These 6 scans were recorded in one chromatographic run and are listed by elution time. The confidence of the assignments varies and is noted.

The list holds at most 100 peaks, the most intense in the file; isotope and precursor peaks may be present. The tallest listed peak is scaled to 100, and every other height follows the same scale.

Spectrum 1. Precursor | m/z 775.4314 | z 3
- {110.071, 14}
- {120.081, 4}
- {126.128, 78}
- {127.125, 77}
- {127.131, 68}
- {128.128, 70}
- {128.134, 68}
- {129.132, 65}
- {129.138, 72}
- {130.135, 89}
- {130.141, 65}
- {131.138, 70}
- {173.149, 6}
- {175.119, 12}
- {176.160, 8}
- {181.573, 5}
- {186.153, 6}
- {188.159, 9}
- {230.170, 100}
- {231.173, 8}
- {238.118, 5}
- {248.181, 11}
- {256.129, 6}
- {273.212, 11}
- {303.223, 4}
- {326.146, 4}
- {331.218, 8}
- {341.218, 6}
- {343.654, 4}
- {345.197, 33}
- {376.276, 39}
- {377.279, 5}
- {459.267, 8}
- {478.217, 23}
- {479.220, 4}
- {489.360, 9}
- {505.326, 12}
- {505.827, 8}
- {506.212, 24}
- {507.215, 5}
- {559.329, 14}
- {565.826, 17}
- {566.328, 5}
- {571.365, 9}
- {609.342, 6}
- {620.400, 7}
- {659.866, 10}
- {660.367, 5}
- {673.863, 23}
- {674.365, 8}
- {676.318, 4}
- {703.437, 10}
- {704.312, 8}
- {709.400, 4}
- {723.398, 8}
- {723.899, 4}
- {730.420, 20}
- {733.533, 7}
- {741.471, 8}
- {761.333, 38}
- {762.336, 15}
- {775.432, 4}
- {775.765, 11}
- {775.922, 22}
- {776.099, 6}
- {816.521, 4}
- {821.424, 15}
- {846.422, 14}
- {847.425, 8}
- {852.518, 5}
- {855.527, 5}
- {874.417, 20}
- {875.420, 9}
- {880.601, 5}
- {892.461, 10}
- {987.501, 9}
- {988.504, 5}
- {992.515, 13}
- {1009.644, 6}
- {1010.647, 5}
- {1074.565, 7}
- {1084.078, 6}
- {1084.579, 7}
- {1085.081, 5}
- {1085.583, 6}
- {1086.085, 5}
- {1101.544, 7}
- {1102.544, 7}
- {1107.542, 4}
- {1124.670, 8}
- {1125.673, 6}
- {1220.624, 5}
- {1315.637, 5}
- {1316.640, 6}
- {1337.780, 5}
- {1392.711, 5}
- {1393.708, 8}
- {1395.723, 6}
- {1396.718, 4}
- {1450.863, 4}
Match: no reliable match

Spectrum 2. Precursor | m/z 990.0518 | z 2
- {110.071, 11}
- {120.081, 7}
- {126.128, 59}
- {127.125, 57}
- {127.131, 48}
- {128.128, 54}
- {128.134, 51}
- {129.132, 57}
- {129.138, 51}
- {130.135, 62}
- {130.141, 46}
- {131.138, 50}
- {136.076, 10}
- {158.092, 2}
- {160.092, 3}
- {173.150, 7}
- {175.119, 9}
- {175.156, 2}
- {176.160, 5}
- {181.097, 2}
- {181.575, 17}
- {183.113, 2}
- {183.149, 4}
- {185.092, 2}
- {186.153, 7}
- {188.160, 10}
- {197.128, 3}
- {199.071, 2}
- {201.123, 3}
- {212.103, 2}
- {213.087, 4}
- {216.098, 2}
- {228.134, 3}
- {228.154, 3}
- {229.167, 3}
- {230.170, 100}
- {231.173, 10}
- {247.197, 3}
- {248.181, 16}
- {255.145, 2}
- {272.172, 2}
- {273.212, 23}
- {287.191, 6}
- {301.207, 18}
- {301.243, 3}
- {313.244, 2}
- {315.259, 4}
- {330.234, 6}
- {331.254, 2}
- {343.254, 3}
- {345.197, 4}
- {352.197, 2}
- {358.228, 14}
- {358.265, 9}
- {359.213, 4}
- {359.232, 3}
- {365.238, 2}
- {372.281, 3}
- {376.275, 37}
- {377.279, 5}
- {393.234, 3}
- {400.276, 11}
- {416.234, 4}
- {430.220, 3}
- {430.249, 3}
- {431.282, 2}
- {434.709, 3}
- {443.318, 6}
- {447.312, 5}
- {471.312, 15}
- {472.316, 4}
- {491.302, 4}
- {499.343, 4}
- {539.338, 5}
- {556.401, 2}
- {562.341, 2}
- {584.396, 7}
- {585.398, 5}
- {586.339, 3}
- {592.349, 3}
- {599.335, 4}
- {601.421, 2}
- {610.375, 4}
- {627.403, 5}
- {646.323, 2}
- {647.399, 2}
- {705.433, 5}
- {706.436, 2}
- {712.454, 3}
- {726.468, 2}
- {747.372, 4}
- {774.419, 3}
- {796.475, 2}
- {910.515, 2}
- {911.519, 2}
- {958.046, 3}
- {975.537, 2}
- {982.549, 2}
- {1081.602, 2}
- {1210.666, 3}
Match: [+229.1629]-GALLQM[+15.9949]DAIDLTDK[+229.1629] picked at isotope +1 - very strong, 99%
PTMs: a TMT 6/10/11-plex tag on the N-terminus, oxidation on M6 and a TMT 6/10/11-plex tag on K14
Calculated mass: 1977.0858 Da
Bond coverage: 9 of 13
Fragment annotation:
376.28 y1
491.30 y2
592.35 y3
705.43 y4
287.19 b1
358.23 b2
471.31 b3
584.40 b4
712.45 b5
358.27 y1-H2O
910.52 b7-CH4SO
330.23 a2
443.32 a3
556.40 a4
230.17 whole tag
126.13 reporter
127.13 reporter
127.13 reporter
128.13 reporter
128.13 reporter
129.13 reporter
129.14 reporter
130.14 reporter
130.14 reporter
131.14 reporter
231.17 whole tag 13C
359.23 b2 13C
377.28 y1 13C
472.32 b3 13C
585.40 b4 13C
706.44 y4 13C
911.52 b7-CH4SO 13C

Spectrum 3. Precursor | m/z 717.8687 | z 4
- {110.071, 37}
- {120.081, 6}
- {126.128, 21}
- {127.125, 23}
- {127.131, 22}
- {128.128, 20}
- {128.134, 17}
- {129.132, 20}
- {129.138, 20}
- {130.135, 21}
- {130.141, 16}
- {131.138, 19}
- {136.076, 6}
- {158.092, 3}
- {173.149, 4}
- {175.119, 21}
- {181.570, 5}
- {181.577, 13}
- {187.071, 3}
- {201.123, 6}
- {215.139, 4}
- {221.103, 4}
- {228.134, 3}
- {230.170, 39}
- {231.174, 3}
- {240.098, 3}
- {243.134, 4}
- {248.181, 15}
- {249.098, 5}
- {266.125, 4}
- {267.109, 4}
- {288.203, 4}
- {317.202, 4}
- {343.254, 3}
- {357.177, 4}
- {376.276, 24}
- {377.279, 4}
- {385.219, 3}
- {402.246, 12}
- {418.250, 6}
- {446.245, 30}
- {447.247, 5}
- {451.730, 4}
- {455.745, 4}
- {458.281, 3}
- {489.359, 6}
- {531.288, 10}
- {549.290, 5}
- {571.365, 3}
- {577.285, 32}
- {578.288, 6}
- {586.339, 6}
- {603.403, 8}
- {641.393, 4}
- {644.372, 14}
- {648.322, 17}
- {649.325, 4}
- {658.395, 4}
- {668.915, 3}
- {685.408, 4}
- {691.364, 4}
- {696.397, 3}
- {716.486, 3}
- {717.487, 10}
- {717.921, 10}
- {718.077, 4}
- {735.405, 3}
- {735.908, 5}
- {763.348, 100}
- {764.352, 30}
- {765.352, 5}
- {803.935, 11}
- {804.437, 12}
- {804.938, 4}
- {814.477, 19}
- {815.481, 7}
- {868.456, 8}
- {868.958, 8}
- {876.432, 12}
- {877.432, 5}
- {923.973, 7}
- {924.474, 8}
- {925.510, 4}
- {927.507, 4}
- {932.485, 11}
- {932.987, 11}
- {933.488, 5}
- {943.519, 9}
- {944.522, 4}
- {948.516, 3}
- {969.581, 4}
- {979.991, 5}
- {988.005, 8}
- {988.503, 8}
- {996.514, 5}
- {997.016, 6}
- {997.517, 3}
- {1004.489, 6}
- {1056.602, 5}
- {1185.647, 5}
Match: [+229.1629]-SEMADLQQEHQREIEGLLENIR picked at isotope +1 - very strong, 99%
PTMs: a TMT 6/10/11-plex tag on the N-terminus
Calculated mass: 2866.4446 Da
Bond coverage: 19 of 21
Fragment annotation:
175.12 y1
288.20 y2
402.25 y3
531.29 y4
644.37 y5
814.48 y7
943.52 y8
1056.60 y9
1185.65 y10
735.41 y12++
803.94 y13++
868.46 y14++
932.49 y15++
996.51 y16++
317.20 b1
446.25 b2
577.29 b3
648.32 b4
763.35 b5
876.43 b6
1004.49 b7
158.09 y1-NH3
385.22 y3-NH3
925.51 y8-H2O
923.97 y15-NH3++
988.01 y16-NH3++
418.25 a2
549.29 a3
187.07 internal AD
215.14 internal EI-CO
228.13 internal NI
243.13 internal EI
249.10 internal EH-H2O
266.13 internal HQ
267.11 internal EH
357.18 internal DLQ
110.07 Imm-H
230.17 whole tag
126.13 reporter
127.13 reporter
127.13 reporter
128.13 reporter
128.13 reporter
129.13 reporter
129.14 reporter
130.14 reporter
130.14 reporter
131.14 reporter
231.17 whole tag 13C
447.25 b2 13C
578.29 b3 13C
649.33 b4 13C
735.91 y12++ 13C
764.35 b5 13C
765.35 b5 13C2
804.44 y13++ 13C
804.94 y13++ 13C2
815.48 y7 13C
868.96 y14++ 13C
877.43 b6 13C
924.47 y15-NH3++ 13C
932.99 y15++ 13C
933.49 y15++ 13C2
944.52 y8 13C
988.50 y16-NH3++ 13C
997.02 y16++ 13C
997.52 y16++ 13C2

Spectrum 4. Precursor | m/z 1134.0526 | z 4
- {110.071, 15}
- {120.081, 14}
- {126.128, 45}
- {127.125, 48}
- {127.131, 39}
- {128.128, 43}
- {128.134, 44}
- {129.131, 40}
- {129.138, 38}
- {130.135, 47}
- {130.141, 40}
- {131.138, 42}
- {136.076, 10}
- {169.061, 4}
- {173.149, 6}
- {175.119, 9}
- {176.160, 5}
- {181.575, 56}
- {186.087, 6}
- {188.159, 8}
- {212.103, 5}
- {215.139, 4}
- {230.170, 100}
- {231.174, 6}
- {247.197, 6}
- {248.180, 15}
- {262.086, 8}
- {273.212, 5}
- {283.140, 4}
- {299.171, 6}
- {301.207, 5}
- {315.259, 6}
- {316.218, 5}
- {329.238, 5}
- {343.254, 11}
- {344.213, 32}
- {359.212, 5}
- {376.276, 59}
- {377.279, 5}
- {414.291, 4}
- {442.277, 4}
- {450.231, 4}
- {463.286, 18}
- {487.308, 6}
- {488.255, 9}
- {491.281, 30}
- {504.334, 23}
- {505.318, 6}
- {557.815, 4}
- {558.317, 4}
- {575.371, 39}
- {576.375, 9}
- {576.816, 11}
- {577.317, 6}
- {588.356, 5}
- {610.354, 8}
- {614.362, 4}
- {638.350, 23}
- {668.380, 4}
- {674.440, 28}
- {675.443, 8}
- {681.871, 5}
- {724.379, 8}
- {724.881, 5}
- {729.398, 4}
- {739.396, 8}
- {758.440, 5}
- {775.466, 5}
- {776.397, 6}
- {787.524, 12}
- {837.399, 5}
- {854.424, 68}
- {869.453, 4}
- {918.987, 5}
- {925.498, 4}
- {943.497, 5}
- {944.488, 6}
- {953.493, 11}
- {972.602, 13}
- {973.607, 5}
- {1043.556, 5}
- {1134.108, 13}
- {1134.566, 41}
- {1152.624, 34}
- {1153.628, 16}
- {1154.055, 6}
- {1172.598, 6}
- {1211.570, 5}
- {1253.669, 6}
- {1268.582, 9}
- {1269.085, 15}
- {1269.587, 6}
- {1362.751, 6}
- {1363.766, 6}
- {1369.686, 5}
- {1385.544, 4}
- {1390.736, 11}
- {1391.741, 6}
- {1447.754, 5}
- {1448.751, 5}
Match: [+229.1629]-LRFEVYDTHGPSGLTC[+57.0215]QDDDFLGGM[+15.9949]EC[+57.0215]TLGQIVAQK[+229.1629] picked at isotope +1 - moderate, 80%; else [+229.1629]-LRFEVYDTHGPSGLTC[+57.0215]Q[+0.9840]DDDFLGGM[+15.9949]EC[+57.0215]TLGQIVAQK[+229.1629] - very weak, 10%
A deamidated peptide is hard to tell from a heavier isotope of the unmodified one.
Fragment annotation (first sequence):
376.28 y1
504.33 y2
575.37 y3
674.44 y4
787.52 y5
972.60 y7
925.50 y15++
343.25 b1
775.47 b4
1152.62 b7
576.82 b7++
1253.67 b8
1390.74 b9
1447.75 b10
724.38 b10++
1268.58 b20++
487.31 y2-NH3
729.40 y11-H2O++
758.44 b4-NH3
315.26 a1
262.09 internal GGM[+15.9949]
299.17 internal LGQ
110.07 Imm-H
120.08 Imm-F
136.08 Imm-Y
230.17 whole tag
126.13 reporter
127.13 reporter
127.13 reporter
128.13 reporter
128.13 reporter
129.13 reporter
129.14 reporter
130.14 reporter
130.14 reporter
131.14 reporter
231.17 whole tag 13C
377.28 y1 13C
576.38 y3 13C
577.32 b7++ 13C
675.44 y4 13C
724.88 b10++ 13C
973.61 y7 13C
1153.63 b7 13C
1269.09 b20++ 13C
1269.59 b20++ 13C2
1391.74 b9 13C
1448.75 b10 13C

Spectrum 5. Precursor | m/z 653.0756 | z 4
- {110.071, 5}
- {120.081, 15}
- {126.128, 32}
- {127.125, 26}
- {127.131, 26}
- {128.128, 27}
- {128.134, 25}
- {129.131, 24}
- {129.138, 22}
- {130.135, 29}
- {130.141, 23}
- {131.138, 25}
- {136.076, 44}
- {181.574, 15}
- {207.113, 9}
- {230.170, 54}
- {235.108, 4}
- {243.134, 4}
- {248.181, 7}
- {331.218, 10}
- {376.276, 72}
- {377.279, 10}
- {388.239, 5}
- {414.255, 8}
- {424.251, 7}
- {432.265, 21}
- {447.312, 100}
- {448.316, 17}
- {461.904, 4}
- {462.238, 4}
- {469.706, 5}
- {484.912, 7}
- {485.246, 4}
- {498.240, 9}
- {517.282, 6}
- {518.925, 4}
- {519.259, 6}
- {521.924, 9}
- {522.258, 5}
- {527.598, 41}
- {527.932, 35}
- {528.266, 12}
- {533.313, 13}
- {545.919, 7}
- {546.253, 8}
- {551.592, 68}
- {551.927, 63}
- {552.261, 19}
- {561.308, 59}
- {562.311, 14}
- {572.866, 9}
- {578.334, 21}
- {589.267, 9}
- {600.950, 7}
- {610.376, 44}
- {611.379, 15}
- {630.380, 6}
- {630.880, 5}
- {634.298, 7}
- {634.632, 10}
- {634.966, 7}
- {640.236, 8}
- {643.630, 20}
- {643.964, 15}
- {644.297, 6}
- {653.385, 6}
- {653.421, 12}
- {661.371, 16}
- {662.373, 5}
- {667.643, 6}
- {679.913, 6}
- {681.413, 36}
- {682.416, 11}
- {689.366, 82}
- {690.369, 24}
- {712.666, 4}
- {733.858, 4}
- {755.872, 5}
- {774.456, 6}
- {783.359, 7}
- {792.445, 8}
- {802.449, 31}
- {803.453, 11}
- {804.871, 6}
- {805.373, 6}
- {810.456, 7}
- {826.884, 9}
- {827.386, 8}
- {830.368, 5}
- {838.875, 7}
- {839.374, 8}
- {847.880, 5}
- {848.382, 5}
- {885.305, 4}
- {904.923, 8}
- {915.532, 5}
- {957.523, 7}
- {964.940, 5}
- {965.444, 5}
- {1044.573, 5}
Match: [+229.1629]-TTEQLIEAVNNGDFEAYAK[+229.1629] and a calcium ion in place of two protons (+37.947 Da), position not fixed by the fragments - strong, 90%
Fragment annotation:
376.28 y1
447.31 y2
610.38 y3
681.41 y4
810.46 y5
957.52 y6
783.36 y12++
847.88 y13++
331.22 b1
432.27 b2
561.31 b3
689.37 b4
802.45 b5
915.53 b6
1044.57 b7
792.45 y5-H2O
838.88 y13-H2O++
839.37 y13-NH3++
414.26 b2-H2O
533.31 a3
661.37 a4
774.46 a5
207.11 internal AY-CO
235.11 internal AY
243.13 internal IE
120.08 Imm-F
136.08 Imm-Y
230.17 whole tag
126.13 reporter
127.13 reporter
127.13 reporter
128.13 reporter
128.13 reporter
129.13 reporter
129.14 reporter
130.14 reporter
130.14 reporter
131.14 reporter
377.28 y1 13C
448.32 y2 13C
562.31 b3 13C
611.38 y3 13C
662.37 a4 13C
682.42 y4 13C
690.37 b4 13C
803.45 b5 13C
848.38 y13++ 13C

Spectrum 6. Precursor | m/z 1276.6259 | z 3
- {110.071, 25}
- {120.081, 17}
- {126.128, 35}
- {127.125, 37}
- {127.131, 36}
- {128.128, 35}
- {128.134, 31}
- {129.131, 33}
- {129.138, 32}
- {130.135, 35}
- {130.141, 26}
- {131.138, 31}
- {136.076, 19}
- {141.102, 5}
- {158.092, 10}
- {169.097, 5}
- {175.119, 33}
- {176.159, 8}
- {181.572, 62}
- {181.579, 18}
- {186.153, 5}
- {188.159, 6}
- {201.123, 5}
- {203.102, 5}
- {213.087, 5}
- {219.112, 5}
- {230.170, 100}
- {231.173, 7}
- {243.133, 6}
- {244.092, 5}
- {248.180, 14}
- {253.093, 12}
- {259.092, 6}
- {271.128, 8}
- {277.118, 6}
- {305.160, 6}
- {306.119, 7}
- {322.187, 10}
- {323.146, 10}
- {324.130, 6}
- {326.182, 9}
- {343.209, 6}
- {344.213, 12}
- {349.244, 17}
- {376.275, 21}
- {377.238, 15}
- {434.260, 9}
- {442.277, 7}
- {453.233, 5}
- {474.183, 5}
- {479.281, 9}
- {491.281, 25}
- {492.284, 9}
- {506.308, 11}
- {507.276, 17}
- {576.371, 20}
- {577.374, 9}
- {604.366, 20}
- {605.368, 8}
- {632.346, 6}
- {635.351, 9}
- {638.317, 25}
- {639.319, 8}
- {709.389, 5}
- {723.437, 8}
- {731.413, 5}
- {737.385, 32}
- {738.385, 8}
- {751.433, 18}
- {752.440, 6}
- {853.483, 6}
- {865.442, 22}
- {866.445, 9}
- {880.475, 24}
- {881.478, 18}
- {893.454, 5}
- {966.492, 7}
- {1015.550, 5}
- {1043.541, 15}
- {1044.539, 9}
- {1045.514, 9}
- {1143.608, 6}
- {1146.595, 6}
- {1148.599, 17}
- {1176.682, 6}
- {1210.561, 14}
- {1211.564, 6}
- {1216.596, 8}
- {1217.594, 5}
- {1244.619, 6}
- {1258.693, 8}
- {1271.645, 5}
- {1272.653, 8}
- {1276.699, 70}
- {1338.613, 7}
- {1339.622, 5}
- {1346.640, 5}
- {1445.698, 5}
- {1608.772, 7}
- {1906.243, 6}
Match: [+229.1629]-NYMVQTEDQYIFIHDALLEAVTC[+57.0215]GNTEVPAR picked at isotope +1 - strong, 90%
PTMs: a TMT 6/10/11-plex tag on the N-terminus and carbamidomethylation on C23
Calculated mass: 3825.8545 Da
Bond coverage: 11 of 30
Fragment annotation:
175.12 y1
343.21 y3
442.28 y4
344.21 b1
507.28 b2
638.32 b3
737.39 b4
865.44 b5
966.49 b6
1210.56 b8
1338.61 b9
158.09 y1-NH3
326.18 y3-NH3
479.28 a2
709.39 a4
324.13 internal HDA
474.18 internal QTED
110.07 Imm-H
120.08 Imm-F
136.08 Imm-Y
230.17 whole tag
126.13 reporter
127.13 reporter
127.13 reporter
128.13 reporter
128.13 reporter
129.13 reporter
129.14 reporter
130.14 reporter
130.14 reporter
131.14 reporter
231.17 whole tag 13C
639.32 b3 13C
738.39 b4 13C
866.45 b5 13C
1211.56 b8 13C
1339.62 b9 13C

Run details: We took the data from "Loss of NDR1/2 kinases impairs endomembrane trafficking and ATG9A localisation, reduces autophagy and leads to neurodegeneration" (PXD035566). The sample material stems from Mus musculus. Sample details: strain: C57BL/6J background; material: hippocampus; time: postnatal day 20; extract: total proteome (phospho-enrichment flow-through), high-pH reversed-phase fraction; tmt mix: 5 control and 5 Ndr1/2 double knockout hippocampi; fraction: high-pH fraction 4. Enzyme used for proteolysis: trypsin. Instrument = Orbitrap Eclipse; fragmentation = HCD.